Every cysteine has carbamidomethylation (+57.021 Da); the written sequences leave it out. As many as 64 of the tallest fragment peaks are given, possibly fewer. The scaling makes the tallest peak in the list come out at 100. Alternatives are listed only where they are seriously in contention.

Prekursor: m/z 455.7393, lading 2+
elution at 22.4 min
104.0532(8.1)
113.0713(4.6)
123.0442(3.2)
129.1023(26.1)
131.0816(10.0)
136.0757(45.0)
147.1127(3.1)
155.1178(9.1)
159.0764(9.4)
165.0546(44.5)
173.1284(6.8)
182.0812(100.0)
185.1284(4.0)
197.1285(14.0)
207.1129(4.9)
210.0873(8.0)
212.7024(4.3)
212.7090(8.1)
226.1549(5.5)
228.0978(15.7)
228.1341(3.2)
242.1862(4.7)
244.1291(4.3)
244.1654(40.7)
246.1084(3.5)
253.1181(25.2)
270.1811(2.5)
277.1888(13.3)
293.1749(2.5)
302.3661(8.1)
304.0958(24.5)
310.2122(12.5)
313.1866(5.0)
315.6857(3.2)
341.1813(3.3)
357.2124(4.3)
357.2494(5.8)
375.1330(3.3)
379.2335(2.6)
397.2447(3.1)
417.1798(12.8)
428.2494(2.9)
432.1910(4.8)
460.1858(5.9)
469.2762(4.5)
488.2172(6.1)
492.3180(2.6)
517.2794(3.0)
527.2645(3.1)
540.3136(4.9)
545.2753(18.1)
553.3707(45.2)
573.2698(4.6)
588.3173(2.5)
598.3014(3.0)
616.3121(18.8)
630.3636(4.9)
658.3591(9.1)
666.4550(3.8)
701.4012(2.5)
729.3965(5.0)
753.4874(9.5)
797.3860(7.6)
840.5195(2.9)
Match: IKDGMIAY - near certain
Mass error: +1.2 ppm | Bond coverage: 6 of 7 | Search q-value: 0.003 | Termini: one end was not made by the enzyme
What each peak is:
y1: 182.0812
y2: 253.1181
y7: 797.3860
b2: 242.1862
b3: 357.2124
b5: 545.2753
b6: 658.3591
b7: 729.3965
b5-H2O: 527.2645
a5: 517.2794
a6: 630.3636
a7: 701.4012
internal-DGM: 304.0958
internal-DGMI: 417.1798
internal-KDGM: 432.1910
imm. M: 104.0532
imm. Y: 136.0757

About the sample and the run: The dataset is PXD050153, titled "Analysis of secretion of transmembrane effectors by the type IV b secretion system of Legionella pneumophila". Organism(s): Legionella pneumophila. Peptides were generated by digestion with trypsin. Instrument = Q Exactive; fragmentation = HCD.